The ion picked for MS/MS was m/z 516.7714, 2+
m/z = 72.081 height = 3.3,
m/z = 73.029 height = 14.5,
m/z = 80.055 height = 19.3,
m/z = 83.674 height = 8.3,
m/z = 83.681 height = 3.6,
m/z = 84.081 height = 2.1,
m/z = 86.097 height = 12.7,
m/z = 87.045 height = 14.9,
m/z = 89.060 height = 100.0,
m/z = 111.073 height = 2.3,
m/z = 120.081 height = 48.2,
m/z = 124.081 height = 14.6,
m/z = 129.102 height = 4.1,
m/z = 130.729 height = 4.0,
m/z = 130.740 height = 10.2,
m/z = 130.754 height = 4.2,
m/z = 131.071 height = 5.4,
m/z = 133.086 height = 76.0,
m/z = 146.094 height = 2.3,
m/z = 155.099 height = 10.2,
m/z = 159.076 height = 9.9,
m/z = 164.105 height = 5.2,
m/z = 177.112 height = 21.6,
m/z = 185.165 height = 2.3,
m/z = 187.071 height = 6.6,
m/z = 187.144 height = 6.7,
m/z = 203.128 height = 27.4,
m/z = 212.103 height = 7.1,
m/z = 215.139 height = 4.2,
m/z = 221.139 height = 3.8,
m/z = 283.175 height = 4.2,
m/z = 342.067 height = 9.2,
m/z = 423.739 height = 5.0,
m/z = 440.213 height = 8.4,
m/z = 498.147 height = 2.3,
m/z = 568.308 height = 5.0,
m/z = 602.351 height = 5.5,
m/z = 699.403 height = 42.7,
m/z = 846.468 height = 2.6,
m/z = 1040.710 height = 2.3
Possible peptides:
1. GEFPVQDLK (confidence 35%)
2. DAFPNIEKV (confidence 20%)
3. DAFPNIDKI (confidence 15%)
More than one peptide fits the precursor and some of the fragments.
Neutral mass: 1031.528 Da
Peak assignments for the first candidate:
* 72.081 = Imm-V
* 84.081 = Imm-K-17
* 86.097 = Imm-L/I
* 120.081 = Imm-F
* 129.102 = y(1)-18
* 159.076 = a(2)
* 187.071 = b(2)
* 423.739 = y(7)^2+
* 440.213 = internal PVQD
* 602.351 = y(5)
* 699.403 = y(6)
* 846.468 = y(7)

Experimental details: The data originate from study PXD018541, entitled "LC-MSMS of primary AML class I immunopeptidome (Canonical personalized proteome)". The sample material stems from Homo sapiens. Sample preparation did not include digestion with a protease. Recorded on Q Exactive HF.